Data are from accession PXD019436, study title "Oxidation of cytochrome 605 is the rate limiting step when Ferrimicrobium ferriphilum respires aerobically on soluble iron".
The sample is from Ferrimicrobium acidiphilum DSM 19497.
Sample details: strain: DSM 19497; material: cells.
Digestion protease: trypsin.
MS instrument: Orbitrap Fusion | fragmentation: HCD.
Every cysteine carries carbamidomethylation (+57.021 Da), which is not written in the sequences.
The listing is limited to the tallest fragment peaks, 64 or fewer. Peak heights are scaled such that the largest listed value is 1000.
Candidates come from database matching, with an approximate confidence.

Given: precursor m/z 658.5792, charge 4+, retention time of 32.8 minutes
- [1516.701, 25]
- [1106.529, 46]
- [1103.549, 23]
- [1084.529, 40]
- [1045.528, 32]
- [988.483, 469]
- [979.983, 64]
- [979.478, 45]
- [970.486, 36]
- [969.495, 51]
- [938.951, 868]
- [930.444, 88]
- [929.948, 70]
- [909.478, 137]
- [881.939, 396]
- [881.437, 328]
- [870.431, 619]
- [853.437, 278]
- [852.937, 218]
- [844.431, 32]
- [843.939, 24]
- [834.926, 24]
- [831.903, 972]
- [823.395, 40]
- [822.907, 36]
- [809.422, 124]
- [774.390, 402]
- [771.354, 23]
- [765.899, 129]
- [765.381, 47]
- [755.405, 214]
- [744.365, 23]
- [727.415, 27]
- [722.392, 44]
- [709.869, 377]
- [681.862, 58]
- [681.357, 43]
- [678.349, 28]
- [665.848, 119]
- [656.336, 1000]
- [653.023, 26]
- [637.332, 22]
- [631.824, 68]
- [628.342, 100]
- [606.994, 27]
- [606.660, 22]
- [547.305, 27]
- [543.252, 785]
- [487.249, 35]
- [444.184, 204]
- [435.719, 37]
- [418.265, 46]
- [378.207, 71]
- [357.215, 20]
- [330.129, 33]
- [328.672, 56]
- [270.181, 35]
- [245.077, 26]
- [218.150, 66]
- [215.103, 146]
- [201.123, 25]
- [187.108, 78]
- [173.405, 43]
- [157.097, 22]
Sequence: RGDDVIVDVDEGVRPETTMESLAK (secure, 99%)
Chemical formula: C109H183N31O42S
Calculated mass: 2630.2858 Da
Mass error: +0.7 ppm
Intensity explained: 84%
Bond coverage: 15 of 23
From protein: Probable acetyl-CoA acetyltransferase (FEAC_16510, A0A0D8FTW0)
Stretches of unproven order: R1-D4, P15-T18, S21-L22, A23-K24
Ions assigned: 157.097 (internal GV), 187.108 (internal DV-CO), 201.123 (y2-NH3), 215.103 (internal DV), 218.150 (y2), 245.077 (internal DE), 328.672 (b6++), 330.129 (internal DDV), 378.207 (b7++), 418.265 (y4), 435.719 (b8++), 444.184 (b4), 543.252 (b5), 547.305 (y5), 628.342 (a6), 631.824 (y11++), 656.336 (b6), 678.349 (y6), 681.357 (y12++), 681.862 (y12++ iso1), 709.869 (y13++), 755.405 (b7), 765.381 (y14-H2O++), 774.390 (y14++), 823.395 (y15-NH3++), 831.903 (y15++), 870.431 (b8), 881.437 (y16++), 881.939 (y16++ iso1), 929.948 (y17-H2O++), 930.444 (y17-NH3++), 938.951 (y17++), 969.495 (b9), 979.478 (y18-H2O++), 979.983 (y18-H2O++ iso1), 988.483 (y18++), 1084.529 (b10), 1106.529 (y10)